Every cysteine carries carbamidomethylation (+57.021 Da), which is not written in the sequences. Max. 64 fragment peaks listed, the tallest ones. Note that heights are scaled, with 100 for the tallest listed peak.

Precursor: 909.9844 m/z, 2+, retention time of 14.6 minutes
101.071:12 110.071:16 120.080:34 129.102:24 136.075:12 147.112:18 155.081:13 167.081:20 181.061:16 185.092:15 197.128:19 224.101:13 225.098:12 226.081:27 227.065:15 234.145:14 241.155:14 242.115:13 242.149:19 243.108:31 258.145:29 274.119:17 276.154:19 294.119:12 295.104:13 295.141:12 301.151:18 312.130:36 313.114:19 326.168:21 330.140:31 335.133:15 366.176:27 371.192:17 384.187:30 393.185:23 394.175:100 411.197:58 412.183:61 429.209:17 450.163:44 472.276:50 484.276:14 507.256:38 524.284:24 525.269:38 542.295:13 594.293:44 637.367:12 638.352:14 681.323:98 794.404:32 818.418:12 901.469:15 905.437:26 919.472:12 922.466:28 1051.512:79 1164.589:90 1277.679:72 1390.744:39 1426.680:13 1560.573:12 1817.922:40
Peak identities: 147.112 y1; 234.145 y2; 394.175 y3; 507.256 y4; 594.293 y5; 681.323 y6; 794.404 y7; 922.466 y8; 1051.512 y9; 1164.589 y10; 1277.679 y11; 243.108 b2; 330.140 b3; 429.209 b4; 542.295 b5; 129.102 y1-H2O; 905.437 y8-NH3; 225.098 b2-H2O; 226.081 b2-NH3; 312.130 b3-H2O; 313.114 b3-NH3; 411.197 b4-H2O; 412.183 b4-NH3; 524.284 b5-H2O; 525.269 b5-NH3; 637.367 b6-H2O; 638.352 b6-NH3; 101.071 a1; 901.469 prec-NH3 2+; 242.149 internal QI; 274.119 internal LC; 301.151 internal NSV; 371.192 internal LEQ; 484.276 internal LLEQ
Plausible peptides:
- QNSVLLLEQISSLCSK, secure
Mods: only the fixed ones | Monoisotopic mass: 1817.9557 Da | Intensity explained: 65% | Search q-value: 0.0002 | Measured neutral mass: 1817.954 Da | Stretches of unproven order: Q1-N2

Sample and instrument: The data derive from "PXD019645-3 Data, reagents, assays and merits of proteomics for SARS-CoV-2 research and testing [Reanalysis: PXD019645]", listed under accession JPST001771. Conditions of this sample: material: cells. Protein cleavage by trypsin. Data were collected on Orbitrap Fusion Lumos.